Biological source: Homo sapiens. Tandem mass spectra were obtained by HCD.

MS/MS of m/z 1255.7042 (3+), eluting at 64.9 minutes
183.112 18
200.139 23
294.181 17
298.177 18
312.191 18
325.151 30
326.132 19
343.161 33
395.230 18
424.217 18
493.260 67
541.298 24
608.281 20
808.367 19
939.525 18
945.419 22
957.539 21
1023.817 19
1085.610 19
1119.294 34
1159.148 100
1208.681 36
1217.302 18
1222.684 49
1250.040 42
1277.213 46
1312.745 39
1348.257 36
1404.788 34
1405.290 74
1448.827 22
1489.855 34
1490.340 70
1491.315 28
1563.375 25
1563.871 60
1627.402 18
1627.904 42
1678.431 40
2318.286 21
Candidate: VPTLTGAFGILAAHVPTLQVLRPGLVVVHAEDGTTSK, probability 90%
Modifications: none | Share of listed intensity explained: 64% | Cleavages seen: 14 of 36 | Precursor neutral mass: 3764.091 Da | Residues whose order the peaks leave open: P2-T3, L4-T5, G6-A7, G9-I10, P16-Q19, V20-V28, A30-D32, G33-K37
Annotated peaks: 294.18 int(PTL-H2O), 298.18 b3, 312.19 int(PTL), 493.26 y5, 541.30 int(PTLTGA), 808.37 y8, 939.53 y18++, 945.42 y9, 957.54 b10, 1159.15 y22++, 1208.68 y23++, 1222.68 y36+++, 1250.04 precursor-NH3+++, 1277.21 y24++, 1348.26 y26++, 1404.79 y27++, 1405.29 y27++ 13C, 1448.83 b15, 1489.86 y29++, 1563.38 y30++, 1563.87 y30++ 13C, 1627.40 y32++, 1627.90 y32++ 13C